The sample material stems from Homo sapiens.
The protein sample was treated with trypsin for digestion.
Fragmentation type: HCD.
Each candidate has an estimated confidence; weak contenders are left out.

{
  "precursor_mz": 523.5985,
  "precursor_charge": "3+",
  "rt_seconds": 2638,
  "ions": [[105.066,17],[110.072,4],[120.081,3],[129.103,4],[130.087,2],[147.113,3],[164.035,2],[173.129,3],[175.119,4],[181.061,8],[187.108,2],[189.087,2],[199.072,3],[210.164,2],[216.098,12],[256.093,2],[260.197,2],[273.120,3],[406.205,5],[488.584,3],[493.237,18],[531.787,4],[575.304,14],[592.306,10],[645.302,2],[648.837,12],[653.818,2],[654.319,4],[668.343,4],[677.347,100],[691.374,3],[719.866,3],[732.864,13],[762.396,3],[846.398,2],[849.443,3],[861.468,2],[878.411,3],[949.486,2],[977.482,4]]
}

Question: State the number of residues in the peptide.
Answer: The peptide is 16 residues long.

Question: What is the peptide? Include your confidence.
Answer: SQGFSGRSAVVSGSSR
Assignment confidence: high, 99%

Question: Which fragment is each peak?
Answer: [(175.119, "y1"), (406.205, "y4"), (493.237, "y5"), (592.306, "y6"), (691.374, "y7"), (849.443, "y9"), (531.787, "y11^2"), (575.304, "y12^2"), (648.837, "y13^2"), (677.347, "y14^2"), (216.098, "b2"), (273.120, "b3"), (878.411, "b9"), (977.482, "b10"), (654.319, "b14^2"), (668.343, "y14-H2O^2"), (732.864, "y15-NH3^2"), (199.072, "b2-NH3"), (256.093, "b3-NH3"), (949.486, "a10"), (187.108, "int. VS"), (120.081, "Imm-F")]